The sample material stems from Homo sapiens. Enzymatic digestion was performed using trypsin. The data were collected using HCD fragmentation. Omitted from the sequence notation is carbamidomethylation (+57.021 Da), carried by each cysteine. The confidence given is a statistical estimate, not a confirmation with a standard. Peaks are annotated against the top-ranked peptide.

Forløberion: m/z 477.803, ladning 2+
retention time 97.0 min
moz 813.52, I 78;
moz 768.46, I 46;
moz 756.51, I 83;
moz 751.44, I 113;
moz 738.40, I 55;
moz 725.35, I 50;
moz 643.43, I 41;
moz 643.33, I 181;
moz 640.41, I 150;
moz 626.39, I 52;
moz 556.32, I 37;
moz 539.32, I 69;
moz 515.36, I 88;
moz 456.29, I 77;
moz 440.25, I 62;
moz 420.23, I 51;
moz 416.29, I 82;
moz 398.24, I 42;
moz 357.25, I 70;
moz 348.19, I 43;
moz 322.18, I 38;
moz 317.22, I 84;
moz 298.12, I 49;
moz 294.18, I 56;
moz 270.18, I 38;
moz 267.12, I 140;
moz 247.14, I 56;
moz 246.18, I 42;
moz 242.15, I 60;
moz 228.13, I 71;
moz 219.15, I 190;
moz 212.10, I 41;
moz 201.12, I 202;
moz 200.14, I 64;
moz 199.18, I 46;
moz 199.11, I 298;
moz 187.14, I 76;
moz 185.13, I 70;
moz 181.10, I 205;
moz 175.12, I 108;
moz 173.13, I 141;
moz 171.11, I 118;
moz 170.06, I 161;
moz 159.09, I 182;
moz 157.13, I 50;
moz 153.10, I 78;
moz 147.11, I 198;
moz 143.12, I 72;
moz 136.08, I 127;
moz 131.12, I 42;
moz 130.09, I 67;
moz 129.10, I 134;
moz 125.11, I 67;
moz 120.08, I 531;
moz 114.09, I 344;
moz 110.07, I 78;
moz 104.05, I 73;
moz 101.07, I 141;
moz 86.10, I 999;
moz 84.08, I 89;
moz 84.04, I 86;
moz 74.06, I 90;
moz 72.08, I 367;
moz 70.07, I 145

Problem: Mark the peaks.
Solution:
m/z 147.11: y1
m/z 246.18: y2
m/z 317.22: y3
m/z 416.29: y4
m/z 515.36: y5
m/z 756.51: y7
m/z 813.52: y8
m/z 199.11: b2
m/z 440.25: b4
m/z 539.32: b5
m/z 129.10: y1-18
m/z 130.09: y1-17
m/z 626.39: y6-17
m/z 181.10: b2-18
m/z 294.18: b3-18
m/z 114.09: a1
m/z 171.11: a2
m/z 200.14: int(QV-28)
m/z 228.13: int(QV)
m/z 242.15: int(LQ)
m/z 270.18: int(VVA)
m/z 398.24: int(GLQV)
m/z 72.08: immonium V
m/z 84.04: immonium Q-17
m/z 84.08: immonium K-17
m/z 86.10: immonium L/I
m/z 101.07: immonium Q

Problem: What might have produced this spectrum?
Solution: (ac)-VGLQVVAVK
Est. probability: 0.99